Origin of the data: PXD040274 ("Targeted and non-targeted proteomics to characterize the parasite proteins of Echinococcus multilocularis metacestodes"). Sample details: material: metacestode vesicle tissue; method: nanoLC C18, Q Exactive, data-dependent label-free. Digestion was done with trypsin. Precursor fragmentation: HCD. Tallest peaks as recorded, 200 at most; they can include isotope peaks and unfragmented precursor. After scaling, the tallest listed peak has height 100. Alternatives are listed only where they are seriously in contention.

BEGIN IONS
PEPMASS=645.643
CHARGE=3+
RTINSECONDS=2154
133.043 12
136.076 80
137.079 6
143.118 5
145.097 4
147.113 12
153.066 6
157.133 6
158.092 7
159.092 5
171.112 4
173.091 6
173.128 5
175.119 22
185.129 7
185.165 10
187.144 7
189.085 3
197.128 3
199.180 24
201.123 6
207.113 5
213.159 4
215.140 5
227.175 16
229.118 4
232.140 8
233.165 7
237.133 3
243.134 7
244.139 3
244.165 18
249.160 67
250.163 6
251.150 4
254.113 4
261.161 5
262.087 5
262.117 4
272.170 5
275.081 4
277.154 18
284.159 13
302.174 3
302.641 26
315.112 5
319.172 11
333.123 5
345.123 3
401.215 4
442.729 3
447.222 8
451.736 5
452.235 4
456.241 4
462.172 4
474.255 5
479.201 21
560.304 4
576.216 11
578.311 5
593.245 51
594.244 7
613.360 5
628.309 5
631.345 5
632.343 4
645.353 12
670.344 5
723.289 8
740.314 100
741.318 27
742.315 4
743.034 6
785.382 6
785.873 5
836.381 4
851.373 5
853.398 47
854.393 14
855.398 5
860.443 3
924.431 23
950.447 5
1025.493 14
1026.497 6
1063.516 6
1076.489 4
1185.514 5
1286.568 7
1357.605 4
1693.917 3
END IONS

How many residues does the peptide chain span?
The peptide is 17 residues long.

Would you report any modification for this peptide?
Modified: yes (carbamidomethylation on C8 and carbamidomethylation on C14).

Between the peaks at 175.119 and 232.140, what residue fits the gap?
The separation is 57.021, consistent with glycine (G) at residue mass 57.021.

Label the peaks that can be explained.
175.119 y1; 232.140 y2; 319.172 y3; 479.201 y4; 593.245 y5; 740.314 y6; 853.398 y7; 924.431 y8; 1025.493 y9; 1185.514 y10; 1286.568 y11; 1357.605 y12; 277.154 b2; 578.311 b5; 158.092 y1-NH3; 462.172 y4-NH3; 576.216 y5-NH3; 723.289 y6-NH3; 836.381 y7-NH3; 447.222 b4-H2O; 560.304 b5-H2O; 631.345 b6-H2O; 249.160 a2; 145.097 internal AT-CO; 157.133 internal IA-CO; 173.091 internal AT; 173.128 internal LS-CO; 185.129 internal IA; 187.144 internal TI-CO; 189.085 internal ST; 197.128 internal TI-H2O; 201.123 internal LS; 215.140 internal TI; 233.165 internal IF-CO; 261.161 internal IF; 262.087 internal TC(cam); 262.117 internal FN; 275.081 internal NC(cam); 315.112 internal ATC(cam)-H2O; 333.123 internal ATC(cam); 133.043 imm. C(cam); 136.076 imm. Y; 137.079 imm. Y M+1; 250.163 a2 M+1; 594.244 y5 M+1; 632.343 b6-H2O M+1; 741.318 y6 M+1; 1026.497 y9 M+1

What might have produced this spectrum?
YLSTIATC(cam)TAIFNC(cam)SGR - 0.99

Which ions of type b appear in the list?
b2 and b5.

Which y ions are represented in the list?
y1, y2, y3, y4, y5, y6, y7, y8, y9, y10, y11 and y12.